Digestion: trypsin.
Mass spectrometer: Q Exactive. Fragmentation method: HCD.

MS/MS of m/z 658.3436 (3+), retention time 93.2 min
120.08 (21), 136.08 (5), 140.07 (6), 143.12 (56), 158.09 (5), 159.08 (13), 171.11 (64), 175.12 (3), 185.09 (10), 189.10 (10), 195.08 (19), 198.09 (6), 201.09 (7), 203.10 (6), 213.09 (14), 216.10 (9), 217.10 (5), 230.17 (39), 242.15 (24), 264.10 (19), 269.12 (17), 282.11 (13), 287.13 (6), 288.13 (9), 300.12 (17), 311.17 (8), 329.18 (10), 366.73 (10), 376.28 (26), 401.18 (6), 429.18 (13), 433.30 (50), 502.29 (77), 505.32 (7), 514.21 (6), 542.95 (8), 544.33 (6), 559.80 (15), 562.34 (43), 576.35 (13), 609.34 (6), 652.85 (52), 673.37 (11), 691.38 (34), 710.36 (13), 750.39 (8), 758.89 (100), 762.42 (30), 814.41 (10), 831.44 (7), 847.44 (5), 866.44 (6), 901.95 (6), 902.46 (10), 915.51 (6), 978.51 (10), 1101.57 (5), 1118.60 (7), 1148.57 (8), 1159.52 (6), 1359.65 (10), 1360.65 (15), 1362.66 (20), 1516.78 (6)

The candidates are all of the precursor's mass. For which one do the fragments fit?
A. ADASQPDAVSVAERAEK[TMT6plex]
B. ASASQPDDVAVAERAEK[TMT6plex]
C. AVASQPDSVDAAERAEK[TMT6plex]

Option C: AVASQPDSVDAAERAEK[TMT6plex]. Count the b and y ions that match: 4 for A, 5 for B and 17 for C.

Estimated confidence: secure
Marked peaks: 758.89 is y12 2+, 502.29 is y7 2+, 171.11 is b2, 143.12 is a2, 652.85 is y10 2+, 230.17 is cleaved tag, 376.28 is y1, 242.15 is b3, 300.12 is int. PDS, 269.12 is int. ASQ-H2O, 559.80 is y8 2+, 213.09 is int. PD, 576.35 is y3, 282.11 is int. PDS-H2O, 710.36 is y11 2+, 159.08 is int. AS, 814.41 is y13-NH3 2+, 902.46 is y15 2+ M+1, 366.73 is y4 2+, 185.09 is int. PD-CO, 329.18 is b4, 216.10 is int. SQ, 750.39 is y12-NH3 2+, 311.17 is b4-H2O, 1118.60 is y8, 505.32 is y2, 201.09 is int. AE, 198.09 is int. SQ-H2O, 514.21 is int. PDSVD, 915.51 is y6-NH3, 1516.78 is y12, 866.44 is y14 2+, 609.34 is y9 2+, 901.95 is y15 2+, 287.13 is int. ASQ, 1101.57 is y8-NH3